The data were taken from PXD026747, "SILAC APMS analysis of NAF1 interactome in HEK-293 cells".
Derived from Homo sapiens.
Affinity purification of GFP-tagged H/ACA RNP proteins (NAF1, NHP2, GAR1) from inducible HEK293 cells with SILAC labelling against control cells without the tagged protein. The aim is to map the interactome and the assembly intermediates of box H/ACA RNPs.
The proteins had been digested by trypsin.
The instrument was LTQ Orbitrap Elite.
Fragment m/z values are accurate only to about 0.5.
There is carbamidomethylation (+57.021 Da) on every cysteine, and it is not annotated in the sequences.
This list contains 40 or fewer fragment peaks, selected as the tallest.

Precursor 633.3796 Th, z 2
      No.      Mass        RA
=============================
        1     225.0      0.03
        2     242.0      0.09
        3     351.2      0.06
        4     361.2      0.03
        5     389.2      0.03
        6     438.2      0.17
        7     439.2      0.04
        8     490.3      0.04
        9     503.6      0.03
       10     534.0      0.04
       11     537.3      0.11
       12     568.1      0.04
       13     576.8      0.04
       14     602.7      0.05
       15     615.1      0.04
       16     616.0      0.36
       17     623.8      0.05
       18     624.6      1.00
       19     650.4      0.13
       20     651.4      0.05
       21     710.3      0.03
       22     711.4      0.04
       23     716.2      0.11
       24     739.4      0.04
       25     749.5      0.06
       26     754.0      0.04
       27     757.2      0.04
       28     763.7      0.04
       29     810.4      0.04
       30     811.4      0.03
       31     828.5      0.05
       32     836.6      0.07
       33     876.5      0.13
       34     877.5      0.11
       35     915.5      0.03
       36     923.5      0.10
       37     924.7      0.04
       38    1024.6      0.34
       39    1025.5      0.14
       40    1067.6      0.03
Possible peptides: {"LQTSSVLVSGLR[Label:13C(6)]": "99%"}
Modified residues: a heavy SILAC label on R12 | Formula: C48[13C]6H98N16O18 | Mass error: +0.0 ppm | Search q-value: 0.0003 | From protein: Ubiquitin-like modifier-activating enzyme 1 (UBA1, P22314) | Species: Homo sapiens | Order not fixed by the main ion series: G10-R12
Ions assigned: 624.6 (p-H2O^2), 1024.6 (y10), 438.2 (y4), 1025.5 (y10+i), 650.4 (y6), 537.3 (y5), 923.5 (y9), 242.0 (b2), 836.6 (y8), 351.2 (y3), 749.5 (y7), 651.4 (y6+i), 828.5 (b8), 439.2 (y4+i), 711.4 (b7-H2O), 924.7 (y9+i), 810.4 (b8-H2O), 576.8 (y11^2), 1067.6 (b11-H2O), 915.5 (b9), 225.0 (b2-NH3)